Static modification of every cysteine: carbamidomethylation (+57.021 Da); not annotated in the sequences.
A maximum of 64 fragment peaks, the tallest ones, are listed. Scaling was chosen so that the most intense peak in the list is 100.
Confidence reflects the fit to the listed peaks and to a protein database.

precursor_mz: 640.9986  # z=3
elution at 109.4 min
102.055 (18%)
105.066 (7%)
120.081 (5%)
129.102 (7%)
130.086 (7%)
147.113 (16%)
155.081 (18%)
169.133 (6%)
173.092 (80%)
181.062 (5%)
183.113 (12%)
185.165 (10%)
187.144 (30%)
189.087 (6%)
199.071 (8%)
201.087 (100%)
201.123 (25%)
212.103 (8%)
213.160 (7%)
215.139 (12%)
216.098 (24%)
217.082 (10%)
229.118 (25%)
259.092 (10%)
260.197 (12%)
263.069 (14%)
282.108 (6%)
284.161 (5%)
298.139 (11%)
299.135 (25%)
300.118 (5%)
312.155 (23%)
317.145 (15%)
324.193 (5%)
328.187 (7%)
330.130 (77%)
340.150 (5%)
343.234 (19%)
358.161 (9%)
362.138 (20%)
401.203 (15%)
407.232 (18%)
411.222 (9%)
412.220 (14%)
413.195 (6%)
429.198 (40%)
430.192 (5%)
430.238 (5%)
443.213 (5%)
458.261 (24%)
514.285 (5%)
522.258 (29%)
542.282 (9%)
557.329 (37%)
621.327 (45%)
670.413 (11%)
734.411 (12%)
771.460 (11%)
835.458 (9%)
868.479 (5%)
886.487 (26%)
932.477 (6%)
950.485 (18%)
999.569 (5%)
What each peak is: 147.11: y1 +K, 260.20: y2 +I, 407.23: y3 +M(+15.99), 522.26: y4 +D, 621.33: y5 +V, 734.41: y6 +I, 835.46: y7 +T, 950.49: y8 +D, 201.09: b2 +AE, 330.13: b3 +E, 429.20: b4 +V, 542.28: b5 +I, 129.10: y1-H2O, 130.09: y1-NH3, 343.23: y3-CH4SO, 458.26: y4-CH4SO, 557.33: y5-CH4SO, 670.41: y6-CH4SO, 771.46: y7-CH4SO, 886.49: y8-CH4SO, 932.48: y8-H2O, 999.57: y9-CH4SO, 173.09: a2, 401.20: a4, 514.29: a5, 183.11: internal-IS-H2O, 185.17: internal-VI-CO, 187.14: internal-TI-CO, 189.09: internal-DT-CO, 199.07: internal-DT-H2O, 201.12: internal-IS, 213.16: internal-VI, 215.14: internal-TI, 216.10: internal-SQ, 217.08: internal-DT, 229.12: internal-EV, 259.09: internal-EE, 263.07: internal-DM(+15.99), 299.14: internal-SQT-H2O, 317.15: internal-SQT, 328.19: internal-IVD, 340.15: internal-EEV-H2O, 358.16: internal-EEV, 362.14: internal-VDM(+15.99), 102.06: Imm-E
Potential peptides:
* AEEVISQTIDTIVDM(+15.99)IK [99%]
Modifications: oxidation on M15 | Theoretical neutral mass: 1919.9762 Da | Mass error: -1.1 ppm | Matched intensity: 86% | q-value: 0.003 | Species: Mus musculus | Cleavage: one end was not made by the enzyme

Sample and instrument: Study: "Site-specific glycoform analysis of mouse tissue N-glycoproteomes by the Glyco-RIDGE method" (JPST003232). The sample was sourced from Mus musculus. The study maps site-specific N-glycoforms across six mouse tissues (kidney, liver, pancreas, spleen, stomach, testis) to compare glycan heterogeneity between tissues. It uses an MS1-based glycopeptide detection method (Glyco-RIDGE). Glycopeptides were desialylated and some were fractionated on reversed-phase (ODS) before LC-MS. The protein sample was treated with trypsin for digestion. Acquisition instrument: LTQ Orbitrap Velos.